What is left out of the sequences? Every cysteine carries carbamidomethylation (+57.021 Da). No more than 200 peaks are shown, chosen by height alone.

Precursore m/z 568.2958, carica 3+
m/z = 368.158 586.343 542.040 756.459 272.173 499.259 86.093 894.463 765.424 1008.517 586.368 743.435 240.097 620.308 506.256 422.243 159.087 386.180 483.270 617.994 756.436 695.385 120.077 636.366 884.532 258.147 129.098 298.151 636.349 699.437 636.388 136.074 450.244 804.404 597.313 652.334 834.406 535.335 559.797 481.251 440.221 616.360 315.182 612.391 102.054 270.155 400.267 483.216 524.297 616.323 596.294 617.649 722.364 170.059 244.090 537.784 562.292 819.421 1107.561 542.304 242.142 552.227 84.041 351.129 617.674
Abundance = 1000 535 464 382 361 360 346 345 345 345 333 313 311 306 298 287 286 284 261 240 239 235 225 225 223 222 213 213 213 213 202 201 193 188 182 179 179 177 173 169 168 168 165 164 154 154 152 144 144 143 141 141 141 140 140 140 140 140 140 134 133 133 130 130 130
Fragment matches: 422.243 y3, 535.335 y4, 636.366 y5, 765.424 y6, 894.463 y7, 1008.517 y8, 1107.561 y9, 499.259 b4, 596.294 b5, 695.385 b6, 258.147 y2-NH3, 240.097 b2-H2O, 368.158 b3-H2O, 481.251 b4-H2O, 102.054 a1, 562.292 prec-H2O³⁺, 440.221 PVNE internal
Leading candidate: EQQLPVNEETLFQK
Confidence in the match: very strong, 99%
Modifications: none; Elemental formula: C75H119N19O26; Calculated monoisotopic mass: 1701.8574 Da; Mass error: +4.8 ppm; Explained intensity: 32%; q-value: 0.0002; From protein: Pogo transposable element with ZNF domain (POGZ, Q7Z3K3); Neutral mass: 1701.866 Da; Order taken from the database: E1-L4, F12-K14

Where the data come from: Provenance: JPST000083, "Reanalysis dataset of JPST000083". The sample derives from Homo sapiens. Deep proteome profiling of a human induced pluripotent stem cell line by single-shot LC-MS/MS on a two-meter monolithic silica C18 capillary column without prefractionation. there are no experimental groups. Protease: trypsin. The mass spectrometer used for acquisition was TripleTOF 5600.